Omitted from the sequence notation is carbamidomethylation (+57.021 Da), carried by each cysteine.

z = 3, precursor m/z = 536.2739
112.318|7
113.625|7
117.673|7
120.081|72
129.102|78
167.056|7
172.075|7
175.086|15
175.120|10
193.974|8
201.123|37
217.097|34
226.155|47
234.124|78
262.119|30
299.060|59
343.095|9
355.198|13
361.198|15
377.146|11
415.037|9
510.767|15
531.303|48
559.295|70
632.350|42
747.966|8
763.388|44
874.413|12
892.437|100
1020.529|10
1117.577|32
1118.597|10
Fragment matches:
y1 +R 175.120
y2 +W 361.198
y4 +GI 531.303
y5 +T 632.350
y6 +M 763.388
y7 +E 892.437
y8 +K 1020.529
y8++ 510.767
y9 +P 1117.577
y9++ 559.295
b2 +NF 262.119
b3 +D 377.146
y7-H2O 874.413
a2 234.124
internal PK 226.155
internal PKE 355.198
F immonium 120.081
Candidate peptides:
- NFDIPKEMTGIWR [99%]
Modified residues: none
Bonds covered: 10 of 12
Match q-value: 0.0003
Stretches of unproven order: N1-F2, G10-I11

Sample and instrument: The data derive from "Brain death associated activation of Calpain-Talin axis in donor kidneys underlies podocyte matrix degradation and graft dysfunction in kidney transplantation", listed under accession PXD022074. The sample analysed here came from Homo sapiens. The sample: run type: fraction series; material: kidney cortex biopsy, pooled; fraction: gel slice 18. Protease for the digest: trypsin. Acquisition instrument: Q Exactive HF.